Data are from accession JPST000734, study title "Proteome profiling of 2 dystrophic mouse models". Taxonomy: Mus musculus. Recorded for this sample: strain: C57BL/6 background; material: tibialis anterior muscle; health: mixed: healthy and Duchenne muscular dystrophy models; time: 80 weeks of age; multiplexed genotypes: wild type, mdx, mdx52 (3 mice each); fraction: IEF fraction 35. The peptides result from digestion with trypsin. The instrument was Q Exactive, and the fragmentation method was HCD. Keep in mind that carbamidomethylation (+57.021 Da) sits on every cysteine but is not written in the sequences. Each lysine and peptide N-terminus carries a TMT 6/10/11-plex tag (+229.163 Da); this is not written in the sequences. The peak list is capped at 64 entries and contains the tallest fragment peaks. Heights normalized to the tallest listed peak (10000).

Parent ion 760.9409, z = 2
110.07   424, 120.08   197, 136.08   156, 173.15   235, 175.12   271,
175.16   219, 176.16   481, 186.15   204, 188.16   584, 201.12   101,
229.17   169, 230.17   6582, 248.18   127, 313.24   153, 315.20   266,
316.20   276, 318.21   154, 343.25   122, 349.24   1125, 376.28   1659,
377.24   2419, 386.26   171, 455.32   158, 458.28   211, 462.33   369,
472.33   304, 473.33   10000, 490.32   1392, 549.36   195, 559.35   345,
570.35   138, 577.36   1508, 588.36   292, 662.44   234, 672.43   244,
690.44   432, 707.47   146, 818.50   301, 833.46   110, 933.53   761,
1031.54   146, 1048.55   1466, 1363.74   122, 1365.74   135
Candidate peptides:
1. FLSLQDDPK, 99%
PTMs: only the fixed ones | Calculated monoisotopic mass: 1519.8652 Da | Precursor error: +1.4 ppm | Bonds covered: 8 of 8 | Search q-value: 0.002 | Protein: Nebulin (Neb, A0A571BF58) | Specificity: one end was not made by the enzyme | Residues the ladder does not order: none
Ions assigned: 120.08 F immonium, 201.12 LS internal, 230.17 intact tag, 349.24 a1, 376.28 y1, 377.24 b1, 455.32 y2-H2O, 462.33 a2, 473.33 y2, 490.32 b2, 549.36 a3, 559.35 b3-H2O, 570.35 y3-H2O, 577.36 b3, 588.36 y3, 662.44 a4, 672.43 b4-H2O, 690.44 b4, 818.50 b5, 933.53 b6, 1048.55 b7